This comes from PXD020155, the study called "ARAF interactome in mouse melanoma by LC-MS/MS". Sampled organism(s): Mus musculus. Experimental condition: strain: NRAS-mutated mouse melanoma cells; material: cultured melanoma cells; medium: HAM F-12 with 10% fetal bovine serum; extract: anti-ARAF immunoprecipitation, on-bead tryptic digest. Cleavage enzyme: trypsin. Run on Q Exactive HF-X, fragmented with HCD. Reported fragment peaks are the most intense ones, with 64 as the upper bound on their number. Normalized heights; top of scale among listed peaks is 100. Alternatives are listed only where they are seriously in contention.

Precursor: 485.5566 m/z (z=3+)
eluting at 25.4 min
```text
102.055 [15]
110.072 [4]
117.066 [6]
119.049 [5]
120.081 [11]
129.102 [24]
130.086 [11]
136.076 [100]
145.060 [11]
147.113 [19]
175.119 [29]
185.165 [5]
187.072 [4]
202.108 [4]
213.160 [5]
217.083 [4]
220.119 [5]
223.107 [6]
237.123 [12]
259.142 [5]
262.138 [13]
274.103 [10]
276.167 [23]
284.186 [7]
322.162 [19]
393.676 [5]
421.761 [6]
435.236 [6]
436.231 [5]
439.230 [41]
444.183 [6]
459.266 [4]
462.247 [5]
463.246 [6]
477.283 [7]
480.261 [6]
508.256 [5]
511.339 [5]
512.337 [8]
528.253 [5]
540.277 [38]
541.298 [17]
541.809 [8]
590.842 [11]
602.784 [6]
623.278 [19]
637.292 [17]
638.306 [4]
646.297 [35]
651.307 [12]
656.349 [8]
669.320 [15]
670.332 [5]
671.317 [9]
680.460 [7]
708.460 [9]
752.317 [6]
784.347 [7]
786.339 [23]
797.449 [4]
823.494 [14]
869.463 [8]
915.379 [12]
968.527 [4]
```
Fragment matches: y1 at 175.119; y2 at 276.167; y3 at 439.230; y3²⁺ at 220.119; y4 at 540.277; y5 at 669.320; y6 at 784.347; y9²⁺ at 602.784; y10²⁺ at 646.297; b4 at 508.256; b5 at 671.317; b6 at 786.339; b6²⁺ at 393.676; b7 at 915.379; y2-NH3 at 259.142; y5-H2O at 651.307; y10-H2O²⁺ at 637.292; a2 at 223.107; immonium E at 102.055; immonium Y at 136.076
Candidate peptides:
1. YSRTYDETYTR	0.99
Calculated monoisotopic mass: 1453.6474 Da | Matched intensity: 52% | Bond coverage: 9 of 10 | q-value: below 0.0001 | Species: Mus musculus | Measured neutral mass: 1453.648 Da | Residues whose order the peaks leave open: R3-T4
Likely co-fragmented peptide: SGEVLVNVKEHSR [z=3] - b2 at 145.060; b3 at 274.103; y4 at 528.253; y5 at 656.349; y7 at 869.463; y8 at 968.527